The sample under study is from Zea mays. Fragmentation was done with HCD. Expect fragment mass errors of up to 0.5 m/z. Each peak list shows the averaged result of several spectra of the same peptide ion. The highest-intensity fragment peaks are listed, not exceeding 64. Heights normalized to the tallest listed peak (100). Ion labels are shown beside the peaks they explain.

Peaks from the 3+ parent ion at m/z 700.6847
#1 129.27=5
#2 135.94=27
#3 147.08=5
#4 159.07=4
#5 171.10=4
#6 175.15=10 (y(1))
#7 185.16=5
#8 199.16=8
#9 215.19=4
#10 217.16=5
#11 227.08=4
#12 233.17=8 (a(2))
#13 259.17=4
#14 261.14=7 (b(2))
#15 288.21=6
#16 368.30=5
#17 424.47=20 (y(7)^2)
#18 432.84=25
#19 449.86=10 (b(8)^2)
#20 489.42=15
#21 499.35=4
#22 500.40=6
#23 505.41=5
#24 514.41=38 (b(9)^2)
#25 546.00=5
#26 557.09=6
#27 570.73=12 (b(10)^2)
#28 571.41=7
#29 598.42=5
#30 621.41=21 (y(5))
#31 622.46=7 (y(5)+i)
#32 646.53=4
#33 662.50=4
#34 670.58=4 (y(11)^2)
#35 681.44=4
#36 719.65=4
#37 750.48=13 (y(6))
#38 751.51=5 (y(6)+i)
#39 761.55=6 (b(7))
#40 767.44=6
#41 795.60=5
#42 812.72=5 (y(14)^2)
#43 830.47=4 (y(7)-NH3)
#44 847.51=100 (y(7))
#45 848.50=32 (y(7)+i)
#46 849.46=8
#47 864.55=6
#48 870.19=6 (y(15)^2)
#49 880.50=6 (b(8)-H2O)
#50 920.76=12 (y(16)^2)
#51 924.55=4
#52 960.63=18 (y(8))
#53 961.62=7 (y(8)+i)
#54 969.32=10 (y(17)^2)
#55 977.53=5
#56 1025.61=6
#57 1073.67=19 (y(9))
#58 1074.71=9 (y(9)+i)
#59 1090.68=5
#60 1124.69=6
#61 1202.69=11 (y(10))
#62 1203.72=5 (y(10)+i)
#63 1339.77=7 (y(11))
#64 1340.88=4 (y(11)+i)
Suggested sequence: YPTDANVHELLPEGFLER (confidence 0.99)
Molecular formula: C95H142N24O30
Bond coverage: 12 of 17
Order not shown by the fragments: A5-V7, G14-E17